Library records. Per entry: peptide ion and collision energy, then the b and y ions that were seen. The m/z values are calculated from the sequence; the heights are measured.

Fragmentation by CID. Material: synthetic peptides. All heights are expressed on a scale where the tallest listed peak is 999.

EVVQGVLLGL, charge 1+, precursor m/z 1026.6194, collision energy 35
328.187	2	b3
415.292	6	y4
456.245	12	b4
513.267	26	b5
514.360	7	y5
571.381	28	y6
612.335	129	b6
699.440	115	y7
725.419	284	b7
798.508	69	y8
838.503	999	b8
895.525	719	b9
897.577	7	y9

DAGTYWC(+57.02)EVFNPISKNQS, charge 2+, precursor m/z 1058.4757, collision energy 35
345.140	4	b4
348.151	10	y3
476.246	34	y4
508.204	14	b5
517.767	1	y9++
563.278	89	y5
567.301	1	y10++
676.362	32	y6
694.283	32	b6
711.838	6	y12++
773.415	220	y7
804.877	9	y13++
854.314	32	b7
884.904	21	b15++
886.409	21	y14++
887.458	162	y8
936.933	14	y15++
941.925	136	b16++
965.444	74	y16++
983.356	51	b8
1000.962	42	y17++
1005.954	999	b17++
1034.526	113	y9
1082.425	89	b9
1133.595	48	y10
1229.493	136	b10
1262.638	40	y11
1343.536	144	b11
1422.668	72	y12
1440.589	7	b12
1553.673	103	b13
1608.748	53	y13
1640.705	29	b14
1768.800	36	b15
1771.811	7	y14
1872.859	1	y15
1882.843	48	b16

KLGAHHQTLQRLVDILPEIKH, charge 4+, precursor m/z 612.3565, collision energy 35
199.132	32	y3++
215.459	1	b6+++
242.186	59	b2
246.150	6	y6+++
254.156	5	b5++
258.145	3	b7+++
283.845	25	y7+++
284.172	25	y2
299.208	10	b3
312.179	179	y5++
322.187	7	y8+++
322.685	27	b6++
355.210	3	y9+++
368.721	34	y6++
370.245	8	b4
386.714	72	b7++
392.904	1	y10+++
397.256	84	y3
424.242	10	b11+++
425.263	41	y7++
437.238	24	b8++
444.938	9	y11+++
461.937	18	b12+++
482.777	23	y8++
493.780	26	b9++
494.960	43	b13+++
507.304	88	b5
525.319	29	y13+++
526.298	25	y4
532.311	17	y9++
533.302	513	b14+++
557.809	42	b10++
559.002	18	y14+++
570.997	397	b15+++
623.351	455	y5
635.860	42	b11++
644.363	66	b6
647.374	147	y16+++
666.904	27	y11++
684.057	135	b18+++
692.402	20	b12++
693.060	42	y17+++
716.739	10	y18+++
730.933	49	y12++
735.747	365	y19+++
736.435	158	y6
741.936	27	b13++
764.450	87	b20+++
787.475	57	y13++
799.450	333	b14++
837.999	159	y14++
849.519	68	y7
855.992	999	b15++
873.469	3	b8
902.028	75	y15++
912.534	996	b16++
964.546	23	y8
970.557	15	y16++
986.553	2	b9
1025.581	384	b18++
1039.087	3	y17++
1063.615	4	y9
1074.605	77	y18++
1082.124	723	b19++
1176.699	2	y10
1383.797	1	b12
1482.865	2	b13

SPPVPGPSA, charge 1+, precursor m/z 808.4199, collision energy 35
274.140	81	y3
282.145	4	b3
331.161	28	y4
381.213	21	b4
428.214	999	y5
478.266	6	b5
527.282	6	y6
535.287	22	b6
624.335	65	y7
632.340	3	b7
719.372	27	b8
721.388	26	y8